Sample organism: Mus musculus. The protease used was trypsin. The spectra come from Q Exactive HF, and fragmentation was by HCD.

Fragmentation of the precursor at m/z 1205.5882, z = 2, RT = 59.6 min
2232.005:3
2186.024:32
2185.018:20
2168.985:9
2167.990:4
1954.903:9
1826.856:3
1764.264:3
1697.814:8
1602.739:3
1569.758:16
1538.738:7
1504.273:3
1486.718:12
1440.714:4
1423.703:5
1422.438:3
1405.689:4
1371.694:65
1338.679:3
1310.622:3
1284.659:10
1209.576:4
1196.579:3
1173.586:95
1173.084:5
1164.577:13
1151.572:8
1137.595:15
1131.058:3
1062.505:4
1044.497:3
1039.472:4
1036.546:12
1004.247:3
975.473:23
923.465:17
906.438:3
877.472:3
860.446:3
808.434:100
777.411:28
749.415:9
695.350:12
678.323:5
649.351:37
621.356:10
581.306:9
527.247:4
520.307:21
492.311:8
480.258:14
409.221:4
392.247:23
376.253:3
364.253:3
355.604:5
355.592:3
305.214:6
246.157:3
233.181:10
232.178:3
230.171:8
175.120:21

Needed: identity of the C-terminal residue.
Arginine (R)

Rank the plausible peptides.
[TMTpro]-SQEQM[Oxidation]DSFTLDINTAYAR
Probability: 0.99

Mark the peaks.
ion	m/z
y1	175.12
y2	246.16
cleaved tag	305.21
a1	364.25
b1	392.25
y3	409.22
y4	480.26
a2	492.31
b2	520.31
y5	581.31
a3	621.36
b3	649.35
y6-NH3	678.32
y6	695.35
a4	749.42
b4	777.41
y7	808.43
b5-CH4SO	860.45
b5-H2O	906.44
y8	923.47
b6-CH4SO	975.47
y9	1036.55
b6	1039.47
b7-CH4SO	1062.51
y10	1137.60
p-CH4SO 2+	1173.59
p-H2O 2+	1196.58
b8-CH4SO	1209.58
y11	1284.66
b9-CH4SO	1310.62
y12	1371.69
b10-CH4SO	1423.70
y13	1486.72
b11-CH4SO	1538.74
y14-CH4SO	1569.76
b11	1602.74
b12-H2O	1697.81
y16-CH4SO	1826.86

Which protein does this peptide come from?
MICOS complex subunit Mic60 (Immt, Q8CAQ8), residues 527 to 544.